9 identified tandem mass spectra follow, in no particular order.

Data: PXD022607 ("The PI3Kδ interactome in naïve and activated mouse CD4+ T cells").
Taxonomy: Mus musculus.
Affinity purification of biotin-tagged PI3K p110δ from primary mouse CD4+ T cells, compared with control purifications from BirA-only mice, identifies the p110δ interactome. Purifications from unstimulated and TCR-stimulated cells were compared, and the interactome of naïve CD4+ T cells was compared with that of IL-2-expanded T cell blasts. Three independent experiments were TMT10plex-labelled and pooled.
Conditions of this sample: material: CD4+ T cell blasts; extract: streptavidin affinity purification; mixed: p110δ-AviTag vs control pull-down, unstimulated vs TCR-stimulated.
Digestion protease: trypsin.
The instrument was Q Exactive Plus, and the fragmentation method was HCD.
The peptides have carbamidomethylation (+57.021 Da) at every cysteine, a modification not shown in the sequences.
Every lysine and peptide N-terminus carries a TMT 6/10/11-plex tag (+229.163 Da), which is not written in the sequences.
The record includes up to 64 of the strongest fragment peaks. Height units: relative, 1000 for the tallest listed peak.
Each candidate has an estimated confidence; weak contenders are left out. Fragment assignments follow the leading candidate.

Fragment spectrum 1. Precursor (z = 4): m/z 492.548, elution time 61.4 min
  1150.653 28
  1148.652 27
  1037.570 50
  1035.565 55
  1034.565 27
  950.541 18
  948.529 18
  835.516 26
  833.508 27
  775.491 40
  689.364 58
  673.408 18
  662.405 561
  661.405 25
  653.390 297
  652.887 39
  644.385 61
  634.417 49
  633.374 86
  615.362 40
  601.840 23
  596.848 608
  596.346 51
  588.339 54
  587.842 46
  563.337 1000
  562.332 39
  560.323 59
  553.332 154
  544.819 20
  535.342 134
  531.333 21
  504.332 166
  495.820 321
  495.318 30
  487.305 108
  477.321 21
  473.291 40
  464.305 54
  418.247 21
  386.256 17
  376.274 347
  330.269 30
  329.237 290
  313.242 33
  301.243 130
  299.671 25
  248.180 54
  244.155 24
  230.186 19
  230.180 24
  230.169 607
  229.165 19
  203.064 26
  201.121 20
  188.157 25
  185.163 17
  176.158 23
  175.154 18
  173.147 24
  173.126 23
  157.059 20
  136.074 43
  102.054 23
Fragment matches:
m/z 102.054: E immonium
m/z 136.074: Y immonium
m/z 173.126: LS-CO internal
m/z 201.121: LS internal
m/z 203.064: SD internal
m/z 230.169: cleaved tag
m/z 244.155: y2-NH3 2+
m/z 301.243: a1
m/z 329.237: b1
m/z 376.274: y1
m/z 464.305: a2
m/z 473.291: DK internal
m/z 487.305: y2-NH3
m/z 495.820: y4 2+
m/z 504.332: y2
m/z 535.342: a3
m/z 544.819: y5-NH3 2+
m/z 553.332: y5 2+
m/z 560.323: SDK internal
m/z 563.337: b3
m/z 587.842: y6-H2O 2+
m/z 588.339: y6-NH3 2+
m/z 596.848: y6 2+
m/z 615.362: y3-H2O
m/z 633.374: y3
m/z 653.390: y7 2+
m/z 662.405: b4
m/z 673.408: LSDK internal
m/z 689.364: SDKE internal
m/z 775.491: b5
Top candidate: VYAVLSDKEQK
Confidence: very high, 99%
Intensity explained: 84% | Observed mass: 1966.163 Da

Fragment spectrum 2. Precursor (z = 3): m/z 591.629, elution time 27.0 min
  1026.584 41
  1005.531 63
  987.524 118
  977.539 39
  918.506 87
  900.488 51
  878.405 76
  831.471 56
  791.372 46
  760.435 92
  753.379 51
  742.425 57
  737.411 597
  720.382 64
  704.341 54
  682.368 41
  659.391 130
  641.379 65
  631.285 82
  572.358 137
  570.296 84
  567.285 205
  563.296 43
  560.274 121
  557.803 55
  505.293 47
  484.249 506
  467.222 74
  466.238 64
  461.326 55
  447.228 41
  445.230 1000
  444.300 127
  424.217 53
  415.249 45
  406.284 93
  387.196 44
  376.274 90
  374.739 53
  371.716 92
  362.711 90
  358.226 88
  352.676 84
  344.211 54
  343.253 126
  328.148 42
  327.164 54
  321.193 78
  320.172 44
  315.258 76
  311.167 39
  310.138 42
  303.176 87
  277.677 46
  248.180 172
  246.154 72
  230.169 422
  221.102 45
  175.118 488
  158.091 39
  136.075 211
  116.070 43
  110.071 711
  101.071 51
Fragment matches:
m/z 101.071: Q immonium
m/z 110.071: H immonium
m/z 158.091: y1-NH3
m/z 175.118: y1
m/z 230.169: cleaved tag
m/z 310.138: PPD internal
m/z 315.258: a1
m/z 343.253: b1
m/z 387.196: y3
m/z 444.300: b2
m/z 466.238: y4-H2O
m/z 467.222: y4-NH3
m/z 484.249: y4
m/z 567.285: y5-CH4SO
m/z 570.296: parent-CH4SO 3+
m/z 572.358: b3
m/z 631.285: y5
m/z 641.379: b4-H2O
m/z 659.391: b4
m/z 704.341: y6-CH4SO
m/z 742.425: b5-H2O
m/z 760.435: b5
m/z 791.372: b13-NH3 2+
m/z 831.471: b6
m/z 878.405: y8-CH4SO
m/z 900.488: b7-H2O
m/z 918.506: b7
m/z 977.539: a8
m/z 987.524: b8-H2O
m/z 1005.531: b8
Top candidate: ITQSTASSHM(+15.99)PPDR
Confidence: very high, 99%
Intensity explained: 52% | Observed mass: 1771.865 Da

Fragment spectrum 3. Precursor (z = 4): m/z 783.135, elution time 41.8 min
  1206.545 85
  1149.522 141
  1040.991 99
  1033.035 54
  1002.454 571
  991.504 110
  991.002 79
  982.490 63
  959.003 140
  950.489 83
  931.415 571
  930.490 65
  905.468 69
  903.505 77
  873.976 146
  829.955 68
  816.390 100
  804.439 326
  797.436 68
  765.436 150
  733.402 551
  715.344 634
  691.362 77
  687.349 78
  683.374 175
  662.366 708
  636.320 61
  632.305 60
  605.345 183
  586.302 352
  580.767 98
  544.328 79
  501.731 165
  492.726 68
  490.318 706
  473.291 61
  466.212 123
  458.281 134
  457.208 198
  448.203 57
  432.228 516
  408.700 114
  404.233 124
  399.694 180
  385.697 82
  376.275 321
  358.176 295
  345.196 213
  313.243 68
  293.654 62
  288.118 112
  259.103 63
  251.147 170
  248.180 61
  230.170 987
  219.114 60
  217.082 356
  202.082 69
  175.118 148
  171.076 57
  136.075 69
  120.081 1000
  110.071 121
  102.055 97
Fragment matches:
m/z 102.055: E immonium
m/z 120.081: F immonium
m/z 202.082: NS internal
m/z 217.082: TD internal
m/z 219.114: AF internal
m/z 230.170: cleaved tag
m/z 259.103: GNS internal
m/z 288.118: GET internal
m/z 345.196: b1
m/z 376.275: y1
m/z 404.233: a2
m/z 432.228: b2
m/z 473.291: y2-NH3
m/z 490.318: y2
m/z 544.328: EGK internal
m/z 586.302: b4
m/z 605.345: y3
m/z 662.366: y4
m/z 687.349: a5
m/z 691.362: GKEM(+15.99) internal
m/z 715.344: b5
m/z 733.402: y5
m/z 765.436: y11-CH4SO 2+
m/z 797.436: y11 2+
m/z 804.439: y6
m/z 816.390: b6
m/z 903.505: y7
m/z 905.468: y13 2+
m/z 931.415: b7
m/z 959.003: y15-CH4SO 2+
m/z 982.490: y15-NH3 2+
m/z 991.002: y15 2+
m/z 991.504: y15 2+ M+1
m/z 1002.454: b8
m/z 1149.522: b9
m/z 1206.545: b10
Top candidate: DSPGETDAFGNSEGKEM(+15.99)VAAGDNK
Confidence: very high, 99%
Intensity explained: 76% | Observed mass: 3128.511 Da

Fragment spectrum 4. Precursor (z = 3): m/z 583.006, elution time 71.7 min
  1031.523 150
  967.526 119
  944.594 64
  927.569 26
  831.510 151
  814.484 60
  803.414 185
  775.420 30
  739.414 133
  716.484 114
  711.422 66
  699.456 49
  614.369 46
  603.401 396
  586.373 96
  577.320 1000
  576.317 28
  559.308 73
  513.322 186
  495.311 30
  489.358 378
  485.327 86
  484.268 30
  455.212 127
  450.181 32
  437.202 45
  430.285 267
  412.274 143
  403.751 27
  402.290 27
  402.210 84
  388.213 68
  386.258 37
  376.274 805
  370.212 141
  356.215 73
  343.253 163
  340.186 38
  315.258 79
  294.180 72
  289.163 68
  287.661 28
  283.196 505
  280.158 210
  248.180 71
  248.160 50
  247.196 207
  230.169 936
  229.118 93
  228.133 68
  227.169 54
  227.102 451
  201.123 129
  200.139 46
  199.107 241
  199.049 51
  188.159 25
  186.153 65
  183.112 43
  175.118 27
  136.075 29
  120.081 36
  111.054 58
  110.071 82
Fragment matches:
m/z 199.107: PE-CO internal
m/z 200.139: LN-CO internal
m/z 201.123: ID-CO internal
m/z 227.102: PE internal
m/z 228.133: LN internal
m/z 229.118: ID internal
m/z 230.169: cleaved tag
m/z 315.258: a1
m/z 340.186: PEI internal
m/z 343.253: b1
m/z 376.274: y1
m/z 402.290: a2
m/z 412.274: b2-H2O
m/z 430.285: b2
m/z 455.212: PEID internal
m/z 489.358: y2
m/z 513.322: b3-CH4SO
m/z 559.308: b3-H2O
m/z 577.320: b3
m/z 586.373: y3-NH3
m/z 603.401: y3
m/z 699.456: y4-NH3
m/z 716.484: y4
m/z 739.414: b5-CH4SO
m/z 775.420: a5
m/z 803.414: b5
m/z 814.484: y5-NH3
m/z 831.510: y5
m/z 927.569: y6-NH3
m/z 944.594: y6
m/z 967.526: b7-CH4SO
m/z 1031.523: b7
Top candidate: ISM(+15.99)PEIDLNLK
Confidence: very high, 99%
Intensity explained: 73% | Observed mass: 1745.996 Da

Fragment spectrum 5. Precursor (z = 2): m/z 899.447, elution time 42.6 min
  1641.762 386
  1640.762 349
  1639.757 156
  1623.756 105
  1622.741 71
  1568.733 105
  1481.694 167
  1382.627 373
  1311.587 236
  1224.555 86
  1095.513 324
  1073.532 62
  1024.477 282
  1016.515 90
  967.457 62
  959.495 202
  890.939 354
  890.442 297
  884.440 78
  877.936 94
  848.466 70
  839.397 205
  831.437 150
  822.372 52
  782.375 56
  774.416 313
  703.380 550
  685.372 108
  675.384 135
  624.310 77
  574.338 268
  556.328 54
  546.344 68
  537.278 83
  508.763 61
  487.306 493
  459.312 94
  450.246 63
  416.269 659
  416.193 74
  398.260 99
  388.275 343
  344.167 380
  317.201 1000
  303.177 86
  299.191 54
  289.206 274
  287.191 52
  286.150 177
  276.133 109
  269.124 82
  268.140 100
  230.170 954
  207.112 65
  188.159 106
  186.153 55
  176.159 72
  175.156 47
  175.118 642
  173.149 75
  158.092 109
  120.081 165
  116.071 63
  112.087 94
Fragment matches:
m/z 112.087: R-NH3 immonium
m/z 120.081: F immonium
m/z 158.092: y1-NH3
m/z 175.118: y1
m/z 230.170: cleaved tag
m/z 276.133: FQ internal
m/z 286.150: y2-NH3
m/z 289.206: a1
m/z 303.177: y2
m/z 317.201: b1
m/z 388.275: a2
m/z 398.260: b2-H2O
m/z 416.269: b2
m/z 450.246: y3
m/z 459.312: a3
m/z 487.306: b3
m/z 537.278: y4
m/z 546.344: a4
m/z 556.328: b4-H2O
m/z 574.338: b4
m/z 624.310: y5
m/z 675.384: a5
m/z 685.372: b5-H2O
m/z 703.380: b5
m/z 774.416: b6
m/z 782.375: y7
m/z 822.372: y8-NH3
m/z 831.437: b7
m/z 839.397: y8
m/z 890.442: parent-H2O 2+
m/z 890.939: parent-NH3 2+
m/z 959.495: b8
m/z 967.457: y9
m/z 1016.515: b9
m/z 1024.477: y10
m/z 1073.532: b10
m/z 1095.513: y11
m/z 1224.555: y12
m/z 1311.587: y13
m/z 1382.627: y14
m/z 1481.694: y15
Top candidate: SVASEAGQGGTSSFQR
Confidence: very high, 99%
Intensity explained: 79% | Observed mass: 1796.879 Da

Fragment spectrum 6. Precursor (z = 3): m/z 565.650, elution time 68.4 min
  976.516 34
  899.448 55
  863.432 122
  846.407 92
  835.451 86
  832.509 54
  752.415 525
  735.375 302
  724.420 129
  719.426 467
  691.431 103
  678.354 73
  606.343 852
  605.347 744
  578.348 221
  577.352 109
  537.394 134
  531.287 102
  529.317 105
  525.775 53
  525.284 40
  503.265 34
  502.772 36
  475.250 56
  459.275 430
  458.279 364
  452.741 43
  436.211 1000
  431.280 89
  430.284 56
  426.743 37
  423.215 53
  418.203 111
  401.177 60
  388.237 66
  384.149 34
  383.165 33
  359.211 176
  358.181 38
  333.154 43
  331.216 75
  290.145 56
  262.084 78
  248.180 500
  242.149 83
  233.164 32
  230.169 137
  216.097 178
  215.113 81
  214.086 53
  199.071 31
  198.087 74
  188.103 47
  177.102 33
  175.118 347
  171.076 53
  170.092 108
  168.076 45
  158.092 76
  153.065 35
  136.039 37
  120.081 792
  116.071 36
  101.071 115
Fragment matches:
m/z 101.071: Q immonium
m/z 120.081: F immonium
m/z 158.092: y1-NH3
m/z 175.118: y1
m/z 230.169: cleaved tag
m/z 242.149: LQ internal
m/z 290.145: y2
m/z 331.216: b1
m/z 333.154: QGF internal
m/z 388.237: b2
m/z 401.177: y3-NH3
m/z 418.203: y3
m/z 423.215: y7-H2O 2+
m/z 431.280: a3
m/z 459.275: b3
m/z 531.287: y4
m/z 578.348: a4
m/z 606.343: b4
m/z 678.354: y5
m/z 691.431: a5
m/z 719.426: b5
m/z 735.375: y6
m/z 832.509: b6
m/z 846.407: y7-NH3
m/z 863.432: y7
m/z 976.516: y8
Top candidate: TGAFLLQGFIQDR
Confidence: very high, 99%
Intensity explained: 48% | Observed mass: 1693.928 Da

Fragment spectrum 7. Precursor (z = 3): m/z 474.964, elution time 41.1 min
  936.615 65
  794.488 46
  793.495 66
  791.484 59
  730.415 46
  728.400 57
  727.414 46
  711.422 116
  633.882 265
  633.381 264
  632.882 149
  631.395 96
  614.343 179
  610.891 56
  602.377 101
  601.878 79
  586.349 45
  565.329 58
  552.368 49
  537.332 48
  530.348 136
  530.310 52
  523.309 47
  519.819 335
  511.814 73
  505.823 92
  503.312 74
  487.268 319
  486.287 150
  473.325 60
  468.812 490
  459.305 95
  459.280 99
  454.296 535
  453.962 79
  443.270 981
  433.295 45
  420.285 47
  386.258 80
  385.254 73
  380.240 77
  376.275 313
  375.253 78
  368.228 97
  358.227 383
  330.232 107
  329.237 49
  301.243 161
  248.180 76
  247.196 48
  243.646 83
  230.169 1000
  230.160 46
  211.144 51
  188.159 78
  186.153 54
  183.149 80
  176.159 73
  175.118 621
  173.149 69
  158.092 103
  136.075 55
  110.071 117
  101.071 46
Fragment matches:
m/z 101.071: Q immonium
m/z 158.092: y1-NH3
m/z 175.118: y1
m/z 230.169: cleaved tag
m/z 330.232: a1
m/z 358.227: b1
m/z 368.228: y3-NH3
m/z 385.254: y3
m/z 420.285: y5 2+
m/z 468.812: y6 2+
m/z 487.268: b2
m/z 519.819: b5 2+
m/z 552.368: PPK internal
m/z 936.615: y6
Top candidate: QEPPKPLR
Confidence: very high, 99%
Intensity explained: 39% | Observed mass: 1421.870 Da

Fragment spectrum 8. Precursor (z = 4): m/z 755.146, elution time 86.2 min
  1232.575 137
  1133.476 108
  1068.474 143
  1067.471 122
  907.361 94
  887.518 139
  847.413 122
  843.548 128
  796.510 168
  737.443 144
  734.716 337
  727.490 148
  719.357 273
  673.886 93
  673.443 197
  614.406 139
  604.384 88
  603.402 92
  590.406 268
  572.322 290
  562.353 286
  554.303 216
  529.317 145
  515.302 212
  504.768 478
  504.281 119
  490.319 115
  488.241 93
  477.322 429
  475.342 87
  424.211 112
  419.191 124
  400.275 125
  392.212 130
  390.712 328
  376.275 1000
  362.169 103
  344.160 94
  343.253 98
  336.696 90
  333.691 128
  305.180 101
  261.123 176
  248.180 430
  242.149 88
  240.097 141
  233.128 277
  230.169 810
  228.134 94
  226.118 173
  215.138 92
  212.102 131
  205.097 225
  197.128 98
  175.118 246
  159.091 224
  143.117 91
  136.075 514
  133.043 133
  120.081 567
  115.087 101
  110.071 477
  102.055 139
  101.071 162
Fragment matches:
m/z 101.071: Q immonium
m/z 102.055: E immonium
m/z 136.075: Y immonium
m/z 226.118: GAP internal
m/z 230.169: cleaved tag
m/z 242.149: AGI internal
m/z 344.160: PYT-H2O internal
m/z 362.169: PYT internal
m/z 376.275: y1
m/z 400.275: b2
m/z 419.191: PYTG internal
m/z 477.322: y2
m/z 515.302: b3
m/z 572.322: b4
m/z 590.406: y3
m/z 673.443: y4-CH4SO
m/z 719.357: b5
m/z 737.443: y4
m/z 843.548: y6-CH4SO
m/z 847.413: b6
m/z 1232.575: b10
Top candidate: AVDGM(+15.99)QQEGAPYTGILYAGIM(+15.99)LTK
Confidence: high, 90%
Intensity explained: 42% | Observed mass: 3016.555 Da

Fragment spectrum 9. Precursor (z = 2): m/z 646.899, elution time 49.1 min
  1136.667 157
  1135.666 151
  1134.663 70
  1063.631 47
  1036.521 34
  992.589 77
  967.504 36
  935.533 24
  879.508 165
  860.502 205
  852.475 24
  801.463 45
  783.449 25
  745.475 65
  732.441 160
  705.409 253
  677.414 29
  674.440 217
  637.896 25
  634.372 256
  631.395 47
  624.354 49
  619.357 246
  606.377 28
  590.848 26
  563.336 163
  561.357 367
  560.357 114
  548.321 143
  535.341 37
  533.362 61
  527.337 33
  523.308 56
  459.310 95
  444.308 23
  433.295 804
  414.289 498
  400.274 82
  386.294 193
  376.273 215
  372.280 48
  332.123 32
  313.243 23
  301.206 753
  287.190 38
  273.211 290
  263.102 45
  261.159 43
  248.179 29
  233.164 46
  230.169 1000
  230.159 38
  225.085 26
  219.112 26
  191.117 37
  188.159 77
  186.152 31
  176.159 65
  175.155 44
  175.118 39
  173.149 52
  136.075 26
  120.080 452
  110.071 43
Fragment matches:
m/z 120.080: F immonium
m/z 230.169: cleaved tag
m/z 233.164: IF-CO internal
m/z 261.159: IF internal
m/z 273.211: a1
m/z 301.206: b1
m/z 376.273: y1
m/z 386.294: a2
m/z 414.289: b2
m/z 433.295: y2
m/z 533.362: a3
m/z 548.321: y3
m/z 561.357: b3
m/z 619.357: y4
m/z 637.896: parent-H2O 2+
m/z 674.440: b4
m/z 732.441: y5
m/z 745.475: b5
m/z 860.502: b6
m/z 879.508: y6
m/z 992.589: y7
Top candidate: AIFLADGK
Confidence: very high, 99%
Intensity explained: 70% | Observed mass: 1291.783 Da